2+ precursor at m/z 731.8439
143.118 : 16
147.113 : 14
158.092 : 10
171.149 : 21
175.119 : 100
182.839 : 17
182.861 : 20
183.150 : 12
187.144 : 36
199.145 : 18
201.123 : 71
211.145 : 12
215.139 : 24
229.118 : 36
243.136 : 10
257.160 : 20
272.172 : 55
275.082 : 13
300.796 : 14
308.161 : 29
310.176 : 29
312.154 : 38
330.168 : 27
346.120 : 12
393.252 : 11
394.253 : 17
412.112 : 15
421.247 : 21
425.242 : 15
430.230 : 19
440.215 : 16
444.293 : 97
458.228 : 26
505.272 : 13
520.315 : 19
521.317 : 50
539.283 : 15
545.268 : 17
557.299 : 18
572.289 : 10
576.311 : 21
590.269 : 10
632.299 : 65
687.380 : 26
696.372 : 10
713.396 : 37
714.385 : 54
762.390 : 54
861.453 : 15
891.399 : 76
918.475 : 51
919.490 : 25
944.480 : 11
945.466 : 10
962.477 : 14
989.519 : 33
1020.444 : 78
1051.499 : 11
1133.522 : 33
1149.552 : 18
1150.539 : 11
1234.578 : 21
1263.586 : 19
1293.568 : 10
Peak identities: 175.119: y1 +R | 272.172: y2 +P | 545.268: y5 +SGE | 632.299: y6 +S | 891.399: y8 +C[+57.0215]V | 1020.444: y9 +E | 1133.522: y10 +L | 1234.578: y11 +T | 229.118: b2 +DI | 330.168: b3 +T | 572.289: b5 +LE | 158.092: y1-NH3 | 312.154: b3-H2O | 425.242: b4-H2O | 201.123: a2
Call: DITLEC[+57.0215]VSSGEPR, 0.99
Modifications: carbamidomethylation on C6; Theoretical neutral mass: 1461.6770 Da; Share of listed intensity explained: 37%; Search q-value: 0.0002; Measured neutral mass: 1461.673 Da; Stretches of unproven order: D1-I2, C6-V7, S9-E11

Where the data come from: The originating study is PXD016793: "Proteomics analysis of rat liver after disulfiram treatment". The material is from Rattus norvegicus. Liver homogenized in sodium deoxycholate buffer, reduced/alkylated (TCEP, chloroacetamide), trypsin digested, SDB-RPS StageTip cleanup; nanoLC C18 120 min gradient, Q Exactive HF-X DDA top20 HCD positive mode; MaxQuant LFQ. Sample conditions: strain: Sprague-Dawley; material: liver; treatment: disulfiram; dose: 100 mg/kg body weight; medium: standard diet; time: 12 weeks. The sample was digested using trypsin. Fragmentation used: HCD.